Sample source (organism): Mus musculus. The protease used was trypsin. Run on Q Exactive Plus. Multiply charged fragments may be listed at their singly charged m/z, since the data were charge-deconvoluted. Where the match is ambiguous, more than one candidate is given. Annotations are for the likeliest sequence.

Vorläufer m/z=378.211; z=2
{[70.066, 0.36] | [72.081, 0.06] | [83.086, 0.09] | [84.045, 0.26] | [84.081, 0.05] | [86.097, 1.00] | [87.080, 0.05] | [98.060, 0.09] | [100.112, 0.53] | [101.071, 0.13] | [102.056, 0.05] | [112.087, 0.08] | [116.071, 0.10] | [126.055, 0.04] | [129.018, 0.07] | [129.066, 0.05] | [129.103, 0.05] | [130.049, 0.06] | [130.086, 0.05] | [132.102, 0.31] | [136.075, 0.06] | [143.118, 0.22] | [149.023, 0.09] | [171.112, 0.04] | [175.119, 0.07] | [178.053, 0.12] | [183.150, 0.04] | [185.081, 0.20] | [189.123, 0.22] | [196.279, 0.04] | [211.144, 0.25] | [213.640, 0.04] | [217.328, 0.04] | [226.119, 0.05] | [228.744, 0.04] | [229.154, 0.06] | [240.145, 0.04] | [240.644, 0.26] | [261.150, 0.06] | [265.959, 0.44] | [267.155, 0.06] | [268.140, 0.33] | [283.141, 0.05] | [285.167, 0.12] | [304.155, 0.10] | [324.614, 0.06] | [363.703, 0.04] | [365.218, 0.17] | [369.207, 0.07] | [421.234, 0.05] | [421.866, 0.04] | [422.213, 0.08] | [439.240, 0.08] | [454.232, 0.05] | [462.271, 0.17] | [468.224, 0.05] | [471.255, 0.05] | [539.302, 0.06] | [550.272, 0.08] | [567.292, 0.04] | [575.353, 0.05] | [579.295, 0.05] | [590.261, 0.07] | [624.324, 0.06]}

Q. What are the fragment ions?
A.
m/z 132.102: y1
m/z 189.123: y2
m/z 471.255: y5
m/z 285.167: b2
m/z 439.240: b4
m/z 624.324: b6
m/z 171.112: y2-H2O
m/z 454.232: y5-NH3
m/z 267.155: b2-H2O
m/z 268.140: b2-NH3
m/z 421.234: b4-H2O
m/z 422.213: b4-NH3
m/z 550.272: b5-NH3
m/z 101.071: a1
m/z 369.207: parent-H2O^2+
m/z 283.141: internal PGQ
m/z 70.066: imm. P
m/z 84.045: imm. Q-NH3
m/z 86.097: imm. L/I
m/z 112.087: imm. R-NH3

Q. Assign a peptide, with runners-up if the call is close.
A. QRPGQGL [0.90]